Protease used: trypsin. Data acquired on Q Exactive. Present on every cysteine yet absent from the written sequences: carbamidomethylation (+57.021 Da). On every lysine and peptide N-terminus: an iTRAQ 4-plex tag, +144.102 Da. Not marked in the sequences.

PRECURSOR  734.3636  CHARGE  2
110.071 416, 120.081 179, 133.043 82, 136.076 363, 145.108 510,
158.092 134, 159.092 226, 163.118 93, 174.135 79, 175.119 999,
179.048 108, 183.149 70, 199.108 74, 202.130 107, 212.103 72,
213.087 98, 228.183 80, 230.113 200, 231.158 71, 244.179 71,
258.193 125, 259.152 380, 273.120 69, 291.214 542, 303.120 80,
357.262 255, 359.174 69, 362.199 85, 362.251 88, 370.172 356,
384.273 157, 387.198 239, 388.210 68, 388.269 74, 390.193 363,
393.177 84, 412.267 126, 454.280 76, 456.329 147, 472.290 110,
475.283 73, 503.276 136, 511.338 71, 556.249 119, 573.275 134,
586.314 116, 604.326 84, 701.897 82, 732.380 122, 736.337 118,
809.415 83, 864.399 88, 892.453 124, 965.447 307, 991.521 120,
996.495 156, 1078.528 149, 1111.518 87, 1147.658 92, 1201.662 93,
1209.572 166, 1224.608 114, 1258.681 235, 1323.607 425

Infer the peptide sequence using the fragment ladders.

Converting the precursor at m/z 734.3636 (2+) to neutral mass gives 1466.713 Da.

We read the y series from the C-terminus, starting from water plus a proton (19.018):
y1 175.119: +156.101 = R
y3 387.198: +212.079 = perhaps D + P (order unknown)
y4 573.275: +186.077 = W
y5 736.337: +163.062 = Y
y6 864.399: +128.062 = Q
y7 965.447: +101.048 = T
y8 1078.528: +113.081 = L/I
y9 1209.572: +131.044 = M
Between the last y ion and the whole peptide (MH+): 258.15 = N with the terminal +144.10

b fragments, read from the N-terminus, starting with one proton (1.007):
b1 259.152: +258.145 = N with the terminal +144.10
b2 390.193: +131.041 = M
b3 503.276: +113.083 = L/I
b4 604.326: +101.050 = T
b5 732.380: +128.054 = Q

So far the sequence reads NMLTQYW[212.079]R, with masses in place of the unread parts. L = Leu or Ile.

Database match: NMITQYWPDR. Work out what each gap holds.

212.079: PD, 212.080 by calculation
Peptide mass: 1466.710 Da (calculated).

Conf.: near certain, 99%
Assigned peaks: 136.076 = imm Y | 145.108 = whole tag | 158.092 = y1-NH3+ | 159.092 = imm W | 175.119 = y1+ | 212.103 = int TQ-H2O | 213.087 = int PD | 230.113 = int TQ | 231.158 = a1+ | 259.152 = b1+ | 273.120 = y2-NH3+ | 362.199 = a2+ | 370.172 = y3-NH3+ | 387.198 = y3+ | 390.193 = b2+ | 393.177 = int TQY | 475.283 = a3+ | 503.276 = b3+ | 556.249 = y4-NH3+ | 573.275 = y4+ | 586.314 = b4-H2O+ | 604.326 = b4+ | 732.380 = b5+ | 736.337 = y5+ | 864.399 = y6+ | 965.447 = y7+ | 1078.528 = y8+ | 1209.572 = y9+